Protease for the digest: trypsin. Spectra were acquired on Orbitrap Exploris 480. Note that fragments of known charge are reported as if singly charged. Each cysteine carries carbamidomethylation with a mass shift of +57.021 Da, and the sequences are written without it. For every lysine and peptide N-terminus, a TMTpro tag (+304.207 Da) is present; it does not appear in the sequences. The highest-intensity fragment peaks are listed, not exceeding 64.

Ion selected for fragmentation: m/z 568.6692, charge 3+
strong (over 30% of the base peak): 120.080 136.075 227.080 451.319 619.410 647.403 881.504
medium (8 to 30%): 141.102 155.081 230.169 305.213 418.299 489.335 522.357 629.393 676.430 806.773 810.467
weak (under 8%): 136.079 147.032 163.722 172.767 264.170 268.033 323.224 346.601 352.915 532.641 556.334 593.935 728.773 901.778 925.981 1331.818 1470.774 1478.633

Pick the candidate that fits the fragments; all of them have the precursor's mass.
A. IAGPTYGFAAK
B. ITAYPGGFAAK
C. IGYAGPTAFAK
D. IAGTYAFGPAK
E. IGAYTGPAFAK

D
Matches among the b and y ions: 4 for A, 3 for B, 3 for C, 9 for D and 4 for E.

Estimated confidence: 0.99
Matched peaks: {"y1": 451.32, "y2": 522.36, "y3": 619.41, "y4": 676.43, "b1": 418.30, "b2": 489.34, "b4": 647.40, "b5": 810.47, "b6": 881.50, "b4-H2O": 629.39, "int GP": 155.08, "imm. F": 120.08, "imm. Y": 136.08, "whole tag": 305.21}